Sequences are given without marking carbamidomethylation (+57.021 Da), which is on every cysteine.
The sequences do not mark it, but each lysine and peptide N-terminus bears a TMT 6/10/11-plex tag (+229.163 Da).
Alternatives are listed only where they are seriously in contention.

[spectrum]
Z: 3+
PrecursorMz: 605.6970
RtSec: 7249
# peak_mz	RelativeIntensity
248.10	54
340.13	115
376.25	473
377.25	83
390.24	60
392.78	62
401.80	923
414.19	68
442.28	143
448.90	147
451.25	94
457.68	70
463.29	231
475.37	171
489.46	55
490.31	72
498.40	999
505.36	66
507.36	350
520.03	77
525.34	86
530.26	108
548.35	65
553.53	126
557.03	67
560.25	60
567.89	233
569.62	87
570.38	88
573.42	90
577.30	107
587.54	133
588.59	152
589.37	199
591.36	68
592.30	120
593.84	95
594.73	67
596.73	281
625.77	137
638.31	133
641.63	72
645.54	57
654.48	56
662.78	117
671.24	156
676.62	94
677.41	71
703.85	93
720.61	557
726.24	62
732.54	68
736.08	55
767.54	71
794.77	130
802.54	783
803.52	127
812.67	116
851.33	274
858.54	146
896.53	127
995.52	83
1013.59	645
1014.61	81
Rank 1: NLIAWSVPLESK, probability 0.99
Monoisotopic mass: 1814.0708 Da
Bond coverage: 6 of 11
Organism: Homo sapiens
Neutral mass: 1814.069 Da
Order not shown by the fragments: N1-I3, A4-S6, P8-L9
Peak annotations:
* 376.25 = y1
* 463.29 = y2
* 592.30 = y3
* 802.54 = y5
* 401.80 = y5^2+
* 451.25 = y6^2+
* 570.38 = b3
* 457.68 = b6^2+
* 1013.59 = b7
* 507.36 = b7^2+
* 720.61 = b11^2+
* 896.53 = b6-H2O
* 448.90 = b6-H2O^2+
* 498.40 = b7-H2O^2+
* 377.25 = y1 M+1
* 803.52 = y5 M+1
* 1014.61 = b7 M+1

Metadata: The sample under study is from Homo sapiens. enzyme=trypsin. Run on Orbitrap Fusion Lumos, fragmented with CID. Fragments were measured at unit resolution, so match them within 0.5 m/z.